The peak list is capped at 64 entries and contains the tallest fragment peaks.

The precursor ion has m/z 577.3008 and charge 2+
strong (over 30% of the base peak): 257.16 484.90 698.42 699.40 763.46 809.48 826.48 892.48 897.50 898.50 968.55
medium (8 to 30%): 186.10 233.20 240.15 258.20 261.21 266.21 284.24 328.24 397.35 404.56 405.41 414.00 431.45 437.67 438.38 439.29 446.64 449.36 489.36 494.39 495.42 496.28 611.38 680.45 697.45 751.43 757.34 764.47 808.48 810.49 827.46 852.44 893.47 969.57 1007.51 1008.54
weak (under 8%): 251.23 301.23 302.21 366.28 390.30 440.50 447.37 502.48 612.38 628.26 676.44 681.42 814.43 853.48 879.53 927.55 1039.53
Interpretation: NAAAQSVDIHK
Match confidence: 0.99
Theoretical neutral mass: 1152.5887 Da | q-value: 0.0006 | Order not shown by the fragments: V7-D8
Interpreted peaks:
186.10: b2
240.15: b3-17
257.16: b3
266.21: y2-18
284.24: y2
328.24: b4
397.35: y3
414.00: y7^2
449.36: y8^2
484.90: y9^2
494.39: y4-18
611.38: y5
612.38: y5 M+1
680.45: y6-18
698.42: y6
699.40: y6 M+1
757.34: b8
808.48: y7-18
809.48: y7-17
810.49: y7-17 M+1
826.48: y7
827.46: y7 M+1
852.44: b9-18
879.53: y8-18
897.50: y8
898.50: y8 M+1
968.55: y9
969.57: y9 M+1
1007.51: b10
1008.54: b10 M+1
1039.53: y10

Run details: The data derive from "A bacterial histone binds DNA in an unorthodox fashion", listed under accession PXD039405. The protease here was trypsin. Fragmentation was done with CID. Low-resolution MS/MS; allow 0.5 m/z on fragment masses.